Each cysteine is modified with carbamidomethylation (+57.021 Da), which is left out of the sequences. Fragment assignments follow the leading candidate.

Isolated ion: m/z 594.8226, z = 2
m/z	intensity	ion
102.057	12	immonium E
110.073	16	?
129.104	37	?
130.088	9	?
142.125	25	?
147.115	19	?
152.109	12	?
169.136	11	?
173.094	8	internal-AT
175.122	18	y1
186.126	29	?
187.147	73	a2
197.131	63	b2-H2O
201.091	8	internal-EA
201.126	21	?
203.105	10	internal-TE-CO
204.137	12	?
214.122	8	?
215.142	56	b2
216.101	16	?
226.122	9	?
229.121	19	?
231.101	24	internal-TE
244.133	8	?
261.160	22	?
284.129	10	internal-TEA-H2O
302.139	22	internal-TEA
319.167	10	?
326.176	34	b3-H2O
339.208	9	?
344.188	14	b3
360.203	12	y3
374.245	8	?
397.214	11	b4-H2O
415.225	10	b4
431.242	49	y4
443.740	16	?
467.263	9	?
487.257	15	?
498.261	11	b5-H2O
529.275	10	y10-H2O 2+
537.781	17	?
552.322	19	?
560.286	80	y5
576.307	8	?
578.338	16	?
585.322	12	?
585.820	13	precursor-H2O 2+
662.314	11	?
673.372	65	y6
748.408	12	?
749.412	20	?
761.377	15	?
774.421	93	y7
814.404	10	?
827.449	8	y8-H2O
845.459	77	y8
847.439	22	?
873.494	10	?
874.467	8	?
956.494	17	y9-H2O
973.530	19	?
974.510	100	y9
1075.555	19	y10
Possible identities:
- LTEATLEANAR 0.99
Molecular formula: C49H85N15O19 | Calculated mass: 1187.6146 Da | Precursor error: +13.5 ppm | Bond coverage: 9 of 10 | Protein match: Glucosamine-6-phosphate deaminase (nagB, A0A1D2KWV1) | Residues: 150-160 | Protein's organism: Brochothrix thermosphacta | Precursor neutral mass: 1187.631 Da | Residues the ladder does not order: N9-A10

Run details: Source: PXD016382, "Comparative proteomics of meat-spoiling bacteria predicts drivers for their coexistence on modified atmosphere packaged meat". The sample: material: bacterial cells; medium: meat simulation medium; time: exponential growth phase. Proteins were proteolysed with trypsin. Instrument used: Q Exactive HF-X. Fragmentation used: HCD.